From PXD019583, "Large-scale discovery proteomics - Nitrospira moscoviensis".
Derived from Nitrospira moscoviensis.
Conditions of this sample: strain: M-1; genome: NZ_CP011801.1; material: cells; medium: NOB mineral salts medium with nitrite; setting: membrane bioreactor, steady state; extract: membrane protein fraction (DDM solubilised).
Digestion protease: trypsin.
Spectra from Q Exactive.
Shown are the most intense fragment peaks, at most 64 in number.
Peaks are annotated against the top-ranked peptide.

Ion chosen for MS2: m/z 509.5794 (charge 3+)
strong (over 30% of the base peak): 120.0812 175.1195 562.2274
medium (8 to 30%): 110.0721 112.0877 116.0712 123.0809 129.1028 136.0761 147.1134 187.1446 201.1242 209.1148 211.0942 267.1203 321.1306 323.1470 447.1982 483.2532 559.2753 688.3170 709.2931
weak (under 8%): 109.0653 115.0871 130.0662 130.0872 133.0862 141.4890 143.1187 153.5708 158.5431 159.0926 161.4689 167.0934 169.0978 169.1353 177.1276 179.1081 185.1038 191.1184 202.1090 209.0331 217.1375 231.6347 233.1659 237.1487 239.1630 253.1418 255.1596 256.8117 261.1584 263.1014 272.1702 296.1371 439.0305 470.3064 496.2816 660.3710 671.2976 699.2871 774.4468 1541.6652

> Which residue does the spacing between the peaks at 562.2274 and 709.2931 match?
The distance between the peaks is 147.0657, which fits the residue mass of phenylalanine (F), 147.0684.

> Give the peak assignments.
y1+ (175.1195); y3++ (231.6347); y7++ (483.2532); b1+ (185.1038); b3+ (447.1982); b4+ (562.2274); b5+ (709.2931); y5-NH3+ (688.3170); imm R-NH3 (112.0877); imm F (120.0812)

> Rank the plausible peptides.
- (+27.99)-RFDDFLNEMRR - very likely

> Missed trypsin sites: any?
It contains 2, located after R1 and R10.

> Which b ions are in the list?
b1, b3, b4 and b5.